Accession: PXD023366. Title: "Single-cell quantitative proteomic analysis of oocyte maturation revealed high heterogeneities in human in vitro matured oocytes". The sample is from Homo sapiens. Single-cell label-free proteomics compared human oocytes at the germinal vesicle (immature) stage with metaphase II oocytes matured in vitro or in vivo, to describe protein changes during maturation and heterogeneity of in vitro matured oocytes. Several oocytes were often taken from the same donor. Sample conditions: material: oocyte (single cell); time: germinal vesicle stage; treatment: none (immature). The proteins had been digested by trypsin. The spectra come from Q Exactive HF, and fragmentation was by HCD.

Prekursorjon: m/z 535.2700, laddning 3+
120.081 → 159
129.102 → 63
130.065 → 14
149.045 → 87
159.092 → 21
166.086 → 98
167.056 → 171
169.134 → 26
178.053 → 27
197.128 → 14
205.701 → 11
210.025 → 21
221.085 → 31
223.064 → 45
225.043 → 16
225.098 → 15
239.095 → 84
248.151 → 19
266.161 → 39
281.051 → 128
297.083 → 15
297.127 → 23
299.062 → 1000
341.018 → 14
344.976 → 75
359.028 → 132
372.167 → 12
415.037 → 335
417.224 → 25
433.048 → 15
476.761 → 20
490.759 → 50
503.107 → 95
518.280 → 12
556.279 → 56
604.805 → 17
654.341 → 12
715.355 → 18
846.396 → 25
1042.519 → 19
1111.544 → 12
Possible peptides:
1. HKPFVSHFMPVMF (confidence 95%)
Formula: C78H110N18O15S2; Precursor error: +2.6 ppm; Explained intensity: 17%; Protein match: Elongation factor Tu, mitochondrial (TUFM, P49411); Precursor neutral mass: 1602.788 Da; Cleavage: one end was not made by the enzyme; Order taken from the database: H1-K2, P3-H7
Fragment assignments:
- imm(F), 120.081
- y1, 166.086
- b2-H2O, 248.151
- b2, 266.161
- y2, 297.127
- b7 2+, 417.224
- b8 2+, 490.759
- b9 2+, 556.279
- b10 2+, 604.805
- b11 2+, 654.341
- b9, 1111.544